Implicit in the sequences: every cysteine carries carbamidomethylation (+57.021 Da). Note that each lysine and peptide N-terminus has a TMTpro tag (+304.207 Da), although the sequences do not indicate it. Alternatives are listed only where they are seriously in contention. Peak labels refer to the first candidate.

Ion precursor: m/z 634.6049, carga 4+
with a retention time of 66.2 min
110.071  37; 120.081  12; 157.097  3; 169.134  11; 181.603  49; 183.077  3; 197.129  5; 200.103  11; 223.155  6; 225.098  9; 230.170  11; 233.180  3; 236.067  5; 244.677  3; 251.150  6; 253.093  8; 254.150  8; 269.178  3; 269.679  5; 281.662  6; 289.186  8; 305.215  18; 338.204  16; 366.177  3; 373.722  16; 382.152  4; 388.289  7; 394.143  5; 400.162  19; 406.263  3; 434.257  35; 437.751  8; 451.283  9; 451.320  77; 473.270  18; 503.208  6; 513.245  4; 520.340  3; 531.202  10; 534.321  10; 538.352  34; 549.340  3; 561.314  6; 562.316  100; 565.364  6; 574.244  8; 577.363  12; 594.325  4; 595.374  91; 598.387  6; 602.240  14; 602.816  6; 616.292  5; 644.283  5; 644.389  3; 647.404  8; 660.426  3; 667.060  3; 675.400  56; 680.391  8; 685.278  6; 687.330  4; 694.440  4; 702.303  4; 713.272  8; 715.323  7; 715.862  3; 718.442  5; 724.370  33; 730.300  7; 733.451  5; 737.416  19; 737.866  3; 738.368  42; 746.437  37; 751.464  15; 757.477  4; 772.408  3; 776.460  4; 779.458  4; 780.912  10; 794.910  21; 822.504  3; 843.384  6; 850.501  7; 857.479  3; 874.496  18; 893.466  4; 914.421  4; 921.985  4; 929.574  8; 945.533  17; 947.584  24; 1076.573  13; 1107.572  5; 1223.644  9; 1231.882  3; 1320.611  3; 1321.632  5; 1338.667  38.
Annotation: 110.071 imm. H, 120.081 imm. F, 157.097 int. VG, 169.134 int. PV-CO, 197.129 int. PV, 200.103 int. AQ, 223.155 int. HI-CO, 225.098 int. DH-CO, 251.150 int. HI, 253.093 int. DH, 254.150 int. PVG, 269.679 y2++, 289.186 y3-H2O++, 305.215 tag ion, 366.177 int. DHI, 394.143 int. MFD, 400.162 int. FDH, 406.263 a1, 434.257 b1, 451.320 y1, 513.245 int. FDHI, 520.340 y2-H2O, 531.202 int. MFDH, 534.321 a2, 538.352 y2, 562.316 b2, 577.363 y3-H2O, 595.374 y3, 647.404 a3, 675.400 b3, 694.440 y4, 718.442 a4, 733.451 y5-H2O, 738.368 b10++, 746.437 b4, 751.464 y5, 794.910 b11++, 874.496 b5, 929.574 y7-H2O, 945.533 b6, 947.584 y7, 1076.573 b7, 1223.644 b8, 1321.632 b9-NH3, 1338.667 b9
Best hit: EQLAQAMFDHIPVGVGSK, probability 0.99
Mods: only the fixed ones | Theoretical neutral mass: 2534.3812 Da | Error: +3.7 ppm | Protein: RNA-splicing ligase RtcB homolog (Rtcb, Q99LF4) | Location: 141-158 | Taxon: Mus musculus | Stretches of unproven order: P12-V13

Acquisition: Biological source: Mus musculus. Sample details: multiplex: pooled TMTpro-16plex channels of mixed experimental conditions. Enzyme: trypsin. These are HCD spectra acquired on Orbitrap Eclipse.